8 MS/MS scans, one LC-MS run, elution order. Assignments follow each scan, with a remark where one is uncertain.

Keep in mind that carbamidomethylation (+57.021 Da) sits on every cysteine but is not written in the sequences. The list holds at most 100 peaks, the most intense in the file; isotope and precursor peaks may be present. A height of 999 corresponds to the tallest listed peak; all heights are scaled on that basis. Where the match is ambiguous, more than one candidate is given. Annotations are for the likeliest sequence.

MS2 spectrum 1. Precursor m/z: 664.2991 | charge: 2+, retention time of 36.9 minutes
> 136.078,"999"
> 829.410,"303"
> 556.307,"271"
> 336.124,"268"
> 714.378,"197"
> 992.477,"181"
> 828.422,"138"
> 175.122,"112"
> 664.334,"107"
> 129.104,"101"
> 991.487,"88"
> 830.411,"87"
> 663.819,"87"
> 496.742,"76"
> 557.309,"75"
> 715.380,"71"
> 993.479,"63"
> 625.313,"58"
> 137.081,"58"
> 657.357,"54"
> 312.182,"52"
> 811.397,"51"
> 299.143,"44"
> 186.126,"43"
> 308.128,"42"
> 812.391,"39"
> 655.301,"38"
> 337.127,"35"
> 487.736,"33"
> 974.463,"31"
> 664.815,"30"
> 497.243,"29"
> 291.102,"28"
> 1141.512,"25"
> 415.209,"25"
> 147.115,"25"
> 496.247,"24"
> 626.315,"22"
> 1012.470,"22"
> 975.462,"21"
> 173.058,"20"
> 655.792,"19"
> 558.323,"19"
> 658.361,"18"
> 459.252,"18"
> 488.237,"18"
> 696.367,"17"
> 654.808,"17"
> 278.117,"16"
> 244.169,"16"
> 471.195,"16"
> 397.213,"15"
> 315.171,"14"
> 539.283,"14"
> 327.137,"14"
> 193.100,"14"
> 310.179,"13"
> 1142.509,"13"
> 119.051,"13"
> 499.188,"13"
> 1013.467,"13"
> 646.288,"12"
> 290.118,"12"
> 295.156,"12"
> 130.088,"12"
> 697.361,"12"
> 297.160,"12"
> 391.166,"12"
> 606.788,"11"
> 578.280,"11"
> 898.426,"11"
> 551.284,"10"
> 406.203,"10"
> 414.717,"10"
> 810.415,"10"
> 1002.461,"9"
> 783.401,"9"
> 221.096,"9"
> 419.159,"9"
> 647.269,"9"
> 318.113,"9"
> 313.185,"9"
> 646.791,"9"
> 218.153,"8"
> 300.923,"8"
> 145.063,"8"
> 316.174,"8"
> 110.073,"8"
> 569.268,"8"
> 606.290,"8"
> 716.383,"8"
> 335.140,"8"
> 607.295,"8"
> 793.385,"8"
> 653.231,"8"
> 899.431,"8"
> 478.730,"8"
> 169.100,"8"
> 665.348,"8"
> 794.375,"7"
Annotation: 110.073 (imm(H)); 136.078 (imm(Y)); 137.081 (imm(Y) M+1); 145.063 (a2); 173.058 (b2); 175.122 (y1); 193.100 (int GY-CO); 221.096 (int GY); 295.156 (y2-NH3); 299.143 (int YY-CO); 308.128 (a3); 312.182 (y2); 313.185 (y2 M+1); 318.113 (b3-H2O); 327.137 (int YY); 336.124 (b3); 337.127 (b3 M+1); 406.203 (y7-H2O^2); 415.209 (y7^2); 459.252 (y3); 471.195 (a4); 487.736 (y8-H2O^2); 488.237 (y8-H2O^2 M+1); 496.742 (y8^2); 497.243 (y8^2 M+1); 499.188 (b4); 539.283 (y4-NH3); 556.307 (y4); 557.309 (y4 M+1); 569.268 (y9-H2O^2); 606.788 (y10^2); 607.295 (y10^2 M+1); 653.231 (b6-H2O); 657.357 (y5); 658.361 (y5 M+1); 696.367 (y6-H2O); 714.378 (y6); 715.380 (y6 M+1); 716.383 (y6 M+2); 811.397 (y7-H2O); 829.410 (y7); 830.411 (y7 M+1); 974.463 (y8-H2O); 975.462 (y8-H2O M+1); 992.477 (y8); 993.479 (y8 M+1)
Ranked matches:
* DGYYN(deam)GTPFHR 0.99
Formula: C60H78N16O19; Theoretical neutral mass: 1326.5629 Da; Cleavages seen: 10 of 10

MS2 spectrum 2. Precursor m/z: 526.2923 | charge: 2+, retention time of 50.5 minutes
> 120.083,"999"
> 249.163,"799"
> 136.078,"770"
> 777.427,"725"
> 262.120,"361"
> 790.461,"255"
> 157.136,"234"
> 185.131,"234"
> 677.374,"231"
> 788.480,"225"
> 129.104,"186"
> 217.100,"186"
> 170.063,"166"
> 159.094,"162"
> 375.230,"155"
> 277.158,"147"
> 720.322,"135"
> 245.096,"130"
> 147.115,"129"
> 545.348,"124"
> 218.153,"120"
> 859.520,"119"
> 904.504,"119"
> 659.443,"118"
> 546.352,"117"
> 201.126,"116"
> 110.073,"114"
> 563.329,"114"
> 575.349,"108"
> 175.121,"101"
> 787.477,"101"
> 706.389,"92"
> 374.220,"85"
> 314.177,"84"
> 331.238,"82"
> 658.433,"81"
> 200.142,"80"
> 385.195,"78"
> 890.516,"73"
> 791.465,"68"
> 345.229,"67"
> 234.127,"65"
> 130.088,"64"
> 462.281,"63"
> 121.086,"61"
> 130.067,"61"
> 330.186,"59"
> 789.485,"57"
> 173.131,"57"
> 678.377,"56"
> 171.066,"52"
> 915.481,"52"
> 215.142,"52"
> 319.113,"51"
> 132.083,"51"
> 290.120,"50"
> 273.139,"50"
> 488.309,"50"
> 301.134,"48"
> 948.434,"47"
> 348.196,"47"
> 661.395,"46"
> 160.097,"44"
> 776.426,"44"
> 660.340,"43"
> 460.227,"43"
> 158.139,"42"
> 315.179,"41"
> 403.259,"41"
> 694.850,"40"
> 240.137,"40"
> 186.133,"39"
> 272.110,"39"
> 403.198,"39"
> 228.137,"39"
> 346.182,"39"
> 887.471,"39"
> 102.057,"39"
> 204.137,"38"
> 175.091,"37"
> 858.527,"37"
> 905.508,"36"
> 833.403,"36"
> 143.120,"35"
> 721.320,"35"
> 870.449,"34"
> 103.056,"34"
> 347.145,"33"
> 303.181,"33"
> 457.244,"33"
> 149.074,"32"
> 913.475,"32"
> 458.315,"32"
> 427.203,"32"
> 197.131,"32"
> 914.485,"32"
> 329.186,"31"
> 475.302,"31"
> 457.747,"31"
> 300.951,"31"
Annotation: 120.083 (imm(F)); 121.086 (imm(F) M+1); 129.104 (y1-H2O); 130.088 (y1-NH3); 147.115 (y1); 200.142 (y2-H2O); 201.126 (y2-NH3); 218.153 (y2); 234.127 (a2); 245.096 (b2-NH3); 262.120 (b2); 329.186 (int INT); 330.186 (y6-H2O^2); 331.238 (y3); 346.182 (int TML); 347.145 (int NTM); 460.227 (int INTM); 462.281 (y4); 563.329 (y5); 677.374 (y6); 678.377 (y6 M+1); 790.461 (y7); 791.465 (y7 M+1); 887.471 (y8-NH3); 904.504 (y8); 905.508 (y8 M+1)
Ranked matches:
* FNINTMLAK 0.99
Formula: C47H78N12O13S; Theoretical neutral mass: 1050.5532 Da; Cleavages seen: 8 of 8; Specificity: one end was not made by the enzyme

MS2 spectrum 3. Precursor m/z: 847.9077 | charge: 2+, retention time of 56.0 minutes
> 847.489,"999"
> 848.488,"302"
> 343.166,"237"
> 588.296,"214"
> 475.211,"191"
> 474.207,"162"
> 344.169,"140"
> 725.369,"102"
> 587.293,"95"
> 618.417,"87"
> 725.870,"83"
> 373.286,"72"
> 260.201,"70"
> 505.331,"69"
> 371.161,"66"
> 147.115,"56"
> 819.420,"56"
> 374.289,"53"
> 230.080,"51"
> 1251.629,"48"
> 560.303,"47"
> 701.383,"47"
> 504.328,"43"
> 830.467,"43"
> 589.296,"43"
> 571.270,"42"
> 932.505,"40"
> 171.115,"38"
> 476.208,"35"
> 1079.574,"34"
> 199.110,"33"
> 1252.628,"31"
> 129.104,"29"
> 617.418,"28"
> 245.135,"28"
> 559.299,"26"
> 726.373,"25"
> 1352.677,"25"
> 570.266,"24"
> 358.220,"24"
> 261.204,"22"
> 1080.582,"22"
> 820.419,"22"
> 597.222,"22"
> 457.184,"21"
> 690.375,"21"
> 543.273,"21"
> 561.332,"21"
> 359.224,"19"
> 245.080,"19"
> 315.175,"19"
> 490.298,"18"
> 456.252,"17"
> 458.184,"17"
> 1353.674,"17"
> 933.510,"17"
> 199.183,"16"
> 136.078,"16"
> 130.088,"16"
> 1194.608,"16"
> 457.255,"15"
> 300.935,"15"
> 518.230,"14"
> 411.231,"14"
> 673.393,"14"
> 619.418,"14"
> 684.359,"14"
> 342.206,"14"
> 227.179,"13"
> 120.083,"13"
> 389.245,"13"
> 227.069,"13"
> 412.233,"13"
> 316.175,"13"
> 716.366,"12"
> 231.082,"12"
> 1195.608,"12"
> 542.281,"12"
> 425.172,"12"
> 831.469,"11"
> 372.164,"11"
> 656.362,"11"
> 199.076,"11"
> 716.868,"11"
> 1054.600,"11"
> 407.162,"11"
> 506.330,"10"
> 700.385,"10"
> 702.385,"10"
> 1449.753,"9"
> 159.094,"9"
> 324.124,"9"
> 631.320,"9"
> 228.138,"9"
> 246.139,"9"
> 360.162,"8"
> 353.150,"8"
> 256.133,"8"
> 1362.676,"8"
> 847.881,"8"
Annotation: 120.083 (imm(F)); 129.104 (y1-H2O); 130.088 (y1-NH3); 147.115 (y1); 227.069 (b2-H2O); 245.080 (b2); 256.133 (int PTG); 260.201 (y2); 261.204 (y2 M+1); 324.124 (b3-H2O); 371.161 (int DPTG); 372.164 (int DPTG M+1); 389.245 (y3); 425.172 (b4-H2O); 490.298 (y4); 518.230 (int PTGDF); 561.332 (y5); 597.222 (b6-H2O); 631.320 (int PTGDFI); 690.375 (y6); 716.366 (y13-H2O^2); 716.868 (y13-H2O^2 M+1); 725.369 (y13^2); 725.870 (y13^2 M+1); 726.373 (y13^2 M+2); 819.420 (y7); 820.419 (y7 M+1); 932.505 (y8); 933.510 (y8 M+1); 1079.574 (y9); 1080.582 (y9 M+1); 1194.608 (y10); 1195.608 (y10 M+1); 1251.629 (y11); 1252.628 (y11 M+1); 1352.677 (y12); 1353.674 (y12 M+1)
Ranked matches:
* EDPTGDFIEEATELK picked at isotope +1 0.99
Formula: C73H112N16O30; Theoretical neutral mass: 1692.7730 Da; Cleavages seen: 13 of 14; From protein: Tetratricopeptide repeat protein (MX635_08200, A0AAW8RDW8)

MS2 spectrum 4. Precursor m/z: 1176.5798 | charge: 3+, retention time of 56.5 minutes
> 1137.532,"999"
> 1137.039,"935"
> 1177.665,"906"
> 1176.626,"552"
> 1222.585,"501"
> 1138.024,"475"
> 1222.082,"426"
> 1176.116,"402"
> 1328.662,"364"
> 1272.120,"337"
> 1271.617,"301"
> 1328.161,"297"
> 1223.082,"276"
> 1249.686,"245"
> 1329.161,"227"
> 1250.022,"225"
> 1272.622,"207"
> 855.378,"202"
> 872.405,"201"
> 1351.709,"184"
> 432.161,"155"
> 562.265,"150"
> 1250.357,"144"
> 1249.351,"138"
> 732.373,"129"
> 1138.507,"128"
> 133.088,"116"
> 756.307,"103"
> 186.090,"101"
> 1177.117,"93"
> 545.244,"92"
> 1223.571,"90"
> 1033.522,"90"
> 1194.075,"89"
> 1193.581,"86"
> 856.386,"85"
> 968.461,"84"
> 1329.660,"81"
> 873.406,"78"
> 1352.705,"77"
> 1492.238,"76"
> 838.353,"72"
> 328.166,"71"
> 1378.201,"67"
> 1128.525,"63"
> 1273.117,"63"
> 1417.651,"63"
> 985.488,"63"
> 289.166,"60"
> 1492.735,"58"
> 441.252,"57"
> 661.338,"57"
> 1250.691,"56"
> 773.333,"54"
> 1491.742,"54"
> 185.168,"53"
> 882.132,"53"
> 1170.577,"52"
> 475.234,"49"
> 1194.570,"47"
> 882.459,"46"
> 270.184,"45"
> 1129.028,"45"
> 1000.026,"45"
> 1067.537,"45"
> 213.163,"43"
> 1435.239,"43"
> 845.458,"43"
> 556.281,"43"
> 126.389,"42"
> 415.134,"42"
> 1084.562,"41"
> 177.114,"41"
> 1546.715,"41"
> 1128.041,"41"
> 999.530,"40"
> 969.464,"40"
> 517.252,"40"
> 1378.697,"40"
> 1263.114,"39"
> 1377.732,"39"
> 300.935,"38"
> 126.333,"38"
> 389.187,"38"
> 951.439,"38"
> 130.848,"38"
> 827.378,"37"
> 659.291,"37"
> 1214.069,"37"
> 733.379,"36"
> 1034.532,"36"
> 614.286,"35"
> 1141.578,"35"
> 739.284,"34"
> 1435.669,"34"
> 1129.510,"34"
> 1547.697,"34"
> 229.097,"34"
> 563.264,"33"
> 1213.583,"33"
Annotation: 185.168 (int VI-CO); 186.090 (b2); 213.163 (int VI); 229.097 (int NN); 270.184 (int IVG); 289.166 (y2); 328.166 (int NNV); 415.134 (b4-NH3); 432.161 (b4); 441.252 (int INNV); 475.234 (y4); 517.252 (a5); 545.244 (b5); 562.265 (y5); 563.264 (y5 M+1); 614.286 (int PSNSVE); 659.291 (b6); 661.338 (y6); 732.373 (y7); 733.379 (y7 M+1); 756.307 (b7-NH3); 773.333 (b7); 845.458 (y8); 855.378 (b8-NH3); 856.386 (b8-NH3 M+1); 872.405 (b8); 873.406 (b8 M+1); 968.461 (b9-NH3); 969.464 (b9-NH3 M+1); 985.488 (b9); 1033.522 (y10); 1034.532 (y10 M+1); 1067.537 (b10-NH3); 1084.562 (b10); 1128.041 (y21-H2O^2); 1128.525 (y21-NH3^2); 1129.028 (y21-NH3^2 M+1); 1137.039 (y21^2); 1137.532 (y21^2 M+1); 1138.024 (y21^2 M+2); 1141.578 (b11); 1170.577 (y11); 1193.581 (y22^2); 1194.075 (y22^2 M+1); 1194.570 (y22^2 M+2); 1213.583 (y23-NH3^2); 1222.082 (y23^2); 1222.585 (y23^2 M+1); 1223.082 (y23^2 M+2); 1263.114 (y24-NH3^2); 1271.617 (y24^2); 1272.120 (y24^2 M+1); 1272.622 (y24^2 M+2); 1273.117 (y24^2 M+3); 1328.161 (y25^2); 1328.662 (y25^2 M+1); 1329.161 (y25^2 M+2); 1329.660 (y25^2 M+3); 1351.709 (b13); 1352.705 (b13 M+1); 1417.651 (y13); 1491.742 (y28^2); 1492.238 (y28^2 M+1); 1492.735 (y28^2 M+2); 1546.715 (y14)
Ranked matches:
* ANMDINNVIVGIPSNSVEIESCHGMIAVSGENR picked at isotope +1 0.99
Formula: C145H240N44O52S3; Theoretical neutral mass: 3525.6650 Da; Cleavages seen: 21 of 32; From protein: Cell division protein FtsA (ftsA, A0A5F0MCU1)

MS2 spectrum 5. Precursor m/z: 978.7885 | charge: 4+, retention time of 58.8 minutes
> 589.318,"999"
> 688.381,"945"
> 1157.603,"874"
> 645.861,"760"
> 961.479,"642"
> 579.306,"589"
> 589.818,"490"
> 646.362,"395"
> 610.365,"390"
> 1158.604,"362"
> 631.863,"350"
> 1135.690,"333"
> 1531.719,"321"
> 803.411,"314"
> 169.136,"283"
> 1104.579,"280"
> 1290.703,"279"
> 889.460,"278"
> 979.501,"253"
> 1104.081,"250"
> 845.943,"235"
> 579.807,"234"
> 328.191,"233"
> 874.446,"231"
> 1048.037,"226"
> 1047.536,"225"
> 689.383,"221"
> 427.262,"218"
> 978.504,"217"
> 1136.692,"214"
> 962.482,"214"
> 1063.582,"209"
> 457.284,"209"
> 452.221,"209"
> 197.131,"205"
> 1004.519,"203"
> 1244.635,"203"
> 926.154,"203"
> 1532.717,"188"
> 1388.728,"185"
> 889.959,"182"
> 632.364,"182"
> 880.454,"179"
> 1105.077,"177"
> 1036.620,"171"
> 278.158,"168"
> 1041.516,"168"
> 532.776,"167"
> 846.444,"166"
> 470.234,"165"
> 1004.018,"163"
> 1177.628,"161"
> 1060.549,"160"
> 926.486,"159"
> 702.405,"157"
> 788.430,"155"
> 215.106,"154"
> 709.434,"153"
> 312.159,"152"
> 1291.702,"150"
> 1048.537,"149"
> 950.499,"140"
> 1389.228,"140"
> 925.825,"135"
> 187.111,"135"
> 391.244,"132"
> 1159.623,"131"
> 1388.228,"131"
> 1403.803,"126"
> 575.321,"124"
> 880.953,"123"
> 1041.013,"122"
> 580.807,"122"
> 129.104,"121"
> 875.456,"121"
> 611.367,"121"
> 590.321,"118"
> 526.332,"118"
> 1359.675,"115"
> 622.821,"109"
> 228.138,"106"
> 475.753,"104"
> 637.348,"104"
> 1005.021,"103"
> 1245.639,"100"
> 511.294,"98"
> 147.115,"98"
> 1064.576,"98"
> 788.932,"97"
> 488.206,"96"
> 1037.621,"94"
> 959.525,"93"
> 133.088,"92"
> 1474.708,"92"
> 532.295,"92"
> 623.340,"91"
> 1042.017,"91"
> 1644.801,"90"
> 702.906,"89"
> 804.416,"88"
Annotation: 129.104 (y1-H2O); 147.115 (y1); 187.111 (a2); 215.106 (b2); 328.191 (b3); 427.262 (b4); 457.284 (y4); 526.332 (b5); 925.825 (y27^3); 926.154 (y27^3 M+1); 926.486 (y27^3 M+2); 959.525 (y9); 1004.018 (y19^2); 1004.519 (y19^2 M+1); 1005.021 (y19^2 M+2); 1036.620 (b10); 1037.621 (b10 M+1); 1047.536 (y20^2); 1048.037 (y20^2 M+1); 1048.537 (y20^2 M+2); 1104.081 (y21^2); 1104.579 (y21^2 M+1); 1105.077 (y21^2 M+2); 1135.690 (b11); 1136.692 (b11 M+1); 1388.228 (y27^2); 1388.728 (y27^2 M+1); 1389.228 (y27^2 M+2)
Ranked matches:
* DVLVVKPGEVVPVDGTVLSGQSLFDEASLTGESKPVNK picked at isotope +2 0.99
Formula: C173H285N43O59; Theoretical neutral mass: 3909.0623 Da; Cleavages seen: 12 of 37; From protein: Cd(2+)-exporting ATPase (cadA, A0A7Z8CZW0)

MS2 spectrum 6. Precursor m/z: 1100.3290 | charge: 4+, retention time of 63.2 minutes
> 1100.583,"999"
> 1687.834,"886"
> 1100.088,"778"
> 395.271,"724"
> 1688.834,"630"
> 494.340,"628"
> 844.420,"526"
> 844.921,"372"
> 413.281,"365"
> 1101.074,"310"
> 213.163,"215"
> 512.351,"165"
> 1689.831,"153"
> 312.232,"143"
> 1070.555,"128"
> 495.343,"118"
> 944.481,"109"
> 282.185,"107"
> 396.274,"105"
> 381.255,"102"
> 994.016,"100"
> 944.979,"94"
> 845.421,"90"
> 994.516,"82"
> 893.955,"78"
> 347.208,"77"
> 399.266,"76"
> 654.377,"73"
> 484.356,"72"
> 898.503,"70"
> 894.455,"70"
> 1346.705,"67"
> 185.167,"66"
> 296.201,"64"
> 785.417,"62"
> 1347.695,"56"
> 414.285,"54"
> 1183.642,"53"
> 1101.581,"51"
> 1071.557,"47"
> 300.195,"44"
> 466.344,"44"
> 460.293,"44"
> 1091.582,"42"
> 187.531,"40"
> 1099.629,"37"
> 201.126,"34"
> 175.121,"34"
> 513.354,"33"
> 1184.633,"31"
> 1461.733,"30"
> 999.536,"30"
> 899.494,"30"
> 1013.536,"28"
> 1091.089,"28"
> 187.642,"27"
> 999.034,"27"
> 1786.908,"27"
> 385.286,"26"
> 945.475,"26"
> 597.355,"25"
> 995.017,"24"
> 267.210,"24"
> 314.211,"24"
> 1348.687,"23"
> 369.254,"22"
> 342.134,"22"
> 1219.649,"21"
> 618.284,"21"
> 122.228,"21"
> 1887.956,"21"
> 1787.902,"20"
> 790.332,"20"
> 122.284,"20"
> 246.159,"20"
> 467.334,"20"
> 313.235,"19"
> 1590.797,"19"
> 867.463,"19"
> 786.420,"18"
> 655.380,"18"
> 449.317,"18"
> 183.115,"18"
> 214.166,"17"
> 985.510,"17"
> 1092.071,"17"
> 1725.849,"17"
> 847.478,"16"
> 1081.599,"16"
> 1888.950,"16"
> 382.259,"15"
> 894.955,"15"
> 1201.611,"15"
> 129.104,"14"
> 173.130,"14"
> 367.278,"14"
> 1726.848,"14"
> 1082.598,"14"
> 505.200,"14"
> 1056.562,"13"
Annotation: 173.130 (a2); 175.121 (y1); 183.115 (b2-H2O); 201.126 (b2); 246.159 (y2); 296.201 (b3-H2O); 314.211 (b3); 1013.536 (y19^2); 1219.649 (y23^2)
Ranked matches:
* LSLEISMPEWLVEN(deam)FVAELGLEETKAMGLSLLQPSHASAR picked at isotope +1 0.40
* LSLEISMPEWLVENFVAELGLEETKAMGLSLLQPSHASAR picked at isotope +2 0.20

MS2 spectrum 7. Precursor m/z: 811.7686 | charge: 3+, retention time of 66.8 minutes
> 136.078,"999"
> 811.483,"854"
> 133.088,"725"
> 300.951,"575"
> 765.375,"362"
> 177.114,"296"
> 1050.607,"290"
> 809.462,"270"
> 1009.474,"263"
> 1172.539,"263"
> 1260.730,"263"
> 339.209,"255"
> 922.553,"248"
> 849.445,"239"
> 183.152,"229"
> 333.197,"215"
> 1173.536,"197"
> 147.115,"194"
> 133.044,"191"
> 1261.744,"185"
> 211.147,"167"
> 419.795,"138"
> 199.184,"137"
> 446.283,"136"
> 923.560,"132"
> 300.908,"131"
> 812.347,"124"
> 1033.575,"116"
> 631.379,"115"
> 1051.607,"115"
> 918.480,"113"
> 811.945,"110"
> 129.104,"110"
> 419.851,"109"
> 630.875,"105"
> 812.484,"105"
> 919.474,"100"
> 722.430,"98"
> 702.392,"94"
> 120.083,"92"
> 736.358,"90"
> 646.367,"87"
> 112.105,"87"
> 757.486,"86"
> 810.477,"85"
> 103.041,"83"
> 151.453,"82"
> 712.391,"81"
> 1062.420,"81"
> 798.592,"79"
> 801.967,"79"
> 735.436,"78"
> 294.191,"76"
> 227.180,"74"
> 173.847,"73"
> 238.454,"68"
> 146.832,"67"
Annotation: 129.104 (y1-H2O); 133.044 (imm(C(cam))); 136.078 (imm(Y)); 147.115 (y1); 183.152 (int PL-CO); 211.147 (int PL); 333.197 (y2); 339.209 (int PLQ); 446.283 (y3); 630.875 (y10^2); 631.379 (y10^2 M+1); 702.392 (int PLQLSY); 722.430 (y5); 736.358 (b6); 809.462 (y6); 849.445 (b7); 922.553 (y7); 923.560 (y7 M+1); 1009.474 (b8); 1033.575 (y8-NH3); 1050.607 (y8); 1051.607 (y8 M+1); 1172.539 (b9); 1173.536 (b9 M+1); 1260.730 (y10); 1261.744 (y10 M+1)
Ranked matches:
* KYEIDSLCYPLQLSYLLWK picked at isotope +1 0.99
Formula: C116H174N24O31S; Theoretical neutral mass: 2431.2498 Da; Cleavages seen: 11 of 18

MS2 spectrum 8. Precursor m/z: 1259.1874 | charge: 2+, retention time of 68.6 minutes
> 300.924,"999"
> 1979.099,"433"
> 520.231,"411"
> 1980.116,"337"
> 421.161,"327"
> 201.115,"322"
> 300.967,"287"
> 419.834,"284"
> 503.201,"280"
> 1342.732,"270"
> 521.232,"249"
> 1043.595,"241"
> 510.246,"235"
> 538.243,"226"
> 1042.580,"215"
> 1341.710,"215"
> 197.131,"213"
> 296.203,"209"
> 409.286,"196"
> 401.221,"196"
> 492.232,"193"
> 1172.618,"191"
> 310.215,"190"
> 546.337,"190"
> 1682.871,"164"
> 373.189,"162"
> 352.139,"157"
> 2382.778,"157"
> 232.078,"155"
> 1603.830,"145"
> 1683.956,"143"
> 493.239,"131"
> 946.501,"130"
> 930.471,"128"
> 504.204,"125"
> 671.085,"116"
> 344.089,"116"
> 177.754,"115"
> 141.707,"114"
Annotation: 296.203 (int VPV); 352.139 (b3); 401.221 (y3); 409.286 (int PVVL); 421.161 (b4-H2O); 510.246 (a5); 520.231 (b5-H2O); 521.232 (b5-H2O M+1); 538.243 (b5); 1172.618 (y10); 1342.732 (y12)
Ranked matches:
* GFM(ox)SVPVVLVEGIEPIVGFQ(deam)PER picked at isotope +1 0.55
* GFM(ox)SVPVVLVEGIEPIVGFQPER picked at isotope +2 0.05

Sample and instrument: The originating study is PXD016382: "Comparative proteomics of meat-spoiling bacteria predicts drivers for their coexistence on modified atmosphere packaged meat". Sample conditions: material: bacterial cells; medium: meat simulation medium; time: exponential growth phase. Proteins were cut into peptides with trypsin. Instrument: Q Exactive HF-X, HCD.